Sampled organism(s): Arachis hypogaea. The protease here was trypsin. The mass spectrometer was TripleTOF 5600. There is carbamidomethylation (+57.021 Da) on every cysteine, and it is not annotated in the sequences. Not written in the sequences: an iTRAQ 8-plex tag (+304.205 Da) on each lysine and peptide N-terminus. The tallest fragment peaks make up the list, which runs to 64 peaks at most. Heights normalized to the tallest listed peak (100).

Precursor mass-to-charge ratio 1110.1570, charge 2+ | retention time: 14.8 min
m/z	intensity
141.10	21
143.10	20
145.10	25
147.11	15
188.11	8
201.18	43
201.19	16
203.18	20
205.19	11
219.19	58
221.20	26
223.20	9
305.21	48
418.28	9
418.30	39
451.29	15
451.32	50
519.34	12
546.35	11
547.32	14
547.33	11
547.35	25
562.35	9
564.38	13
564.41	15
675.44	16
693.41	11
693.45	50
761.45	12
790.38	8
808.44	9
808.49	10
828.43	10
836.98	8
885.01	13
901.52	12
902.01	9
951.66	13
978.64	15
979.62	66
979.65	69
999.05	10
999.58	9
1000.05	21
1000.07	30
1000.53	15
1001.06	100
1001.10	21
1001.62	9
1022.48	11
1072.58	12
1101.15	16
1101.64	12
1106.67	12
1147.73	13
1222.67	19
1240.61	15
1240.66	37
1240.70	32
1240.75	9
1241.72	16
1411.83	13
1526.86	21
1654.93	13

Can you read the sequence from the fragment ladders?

For precursor m/z 1110.1570 and charge 2+: neutral mass 2218.299 Da.

y series, read from the C-terminus, beginning at water plus a proton (19.018):
y1 451.32: +432.30 = K(+304.21)
y2 564.41: +113.09 = L/I
y3 693.45: +129.04 = E
y4 808.49: +115.04 = D
y? 1072.58: +264.09 = a stretch that the mass alone does not identify
y? 1240.66: +168.08 = possibly A + P
What remains between the final y ion and the whole peptide (MH+)? 978.65 = a stretch that the mass alone does not identify

Take a proton (1.007) as the start and read the b series from the N-terminus:
b1 418.30: +417.29 = L/I with the terminal +304.21
b2 547.33: +129.03 = E
b? 1147.73: +600.40 = a stretch that the mass alone does not identify
b? 1411.83: +264.10 = possibly T + Y
b? 1526.86: +115.03 = D
What remains between the final b ion and the whole peptide (MH+, less water)? 674.44 = a stretch that the mass alone does not identify

Joining the ladders at b 547.33 and y 1240.66: 432.32 = K(+304.21)

Partial sequence: LEK[168.08][264.10]DELK. L stands for leucine or isoleucine, which have the same mass.

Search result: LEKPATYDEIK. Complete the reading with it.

The gap of 168.08 is PA, calculated 168.090.
The gap of 264.10 is TY, calculated 264.111.
The whole peptide comes to 2218.298 Da, against 2218.299 measured.

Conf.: 99%
Ions assigned: b3 at 979.65; y3 at 693.45; y1 at 451.32; intact tag at 305.21; b1 at 418.30; y8 at 1240.66; b8 at 1526.86; y8-H2O at 1222.67; precursor-H2O^2+ at 1101.15; y3-H2O at 675.44; y2 at 564.41; b10^2+ at 885.01; a3 at 951.66; b7 at 1411.83; b5 at 1147.73; a2 at 519.34; y10^2+ at 901.52; precursor-NH3^2+ at 1101.64; y6 at 1072.58; b2 at 547.33; y4 at 808.49; y9^2+ at 836.98